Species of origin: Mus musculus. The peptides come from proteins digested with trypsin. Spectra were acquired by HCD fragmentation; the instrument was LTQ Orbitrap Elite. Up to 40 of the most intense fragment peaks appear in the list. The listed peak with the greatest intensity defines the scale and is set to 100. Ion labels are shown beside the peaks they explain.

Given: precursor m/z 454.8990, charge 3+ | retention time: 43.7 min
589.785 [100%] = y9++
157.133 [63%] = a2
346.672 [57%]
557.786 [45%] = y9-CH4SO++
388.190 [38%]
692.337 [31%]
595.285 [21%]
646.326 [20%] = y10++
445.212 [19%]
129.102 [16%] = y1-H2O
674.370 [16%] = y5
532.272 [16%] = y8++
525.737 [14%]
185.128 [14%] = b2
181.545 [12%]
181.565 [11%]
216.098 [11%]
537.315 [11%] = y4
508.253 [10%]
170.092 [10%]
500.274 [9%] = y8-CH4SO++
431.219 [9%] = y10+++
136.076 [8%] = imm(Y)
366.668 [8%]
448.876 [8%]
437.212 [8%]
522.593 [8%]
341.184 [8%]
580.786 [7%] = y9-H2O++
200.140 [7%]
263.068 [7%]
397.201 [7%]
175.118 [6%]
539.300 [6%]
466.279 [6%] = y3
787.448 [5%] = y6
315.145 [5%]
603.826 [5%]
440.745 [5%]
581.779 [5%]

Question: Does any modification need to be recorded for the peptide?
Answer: Yes, report oxidation on M4.

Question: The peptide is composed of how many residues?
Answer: Peptide length = 11 residues.

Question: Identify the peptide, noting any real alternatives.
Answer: ALDM[Oxidation]EIHAYRK - 99%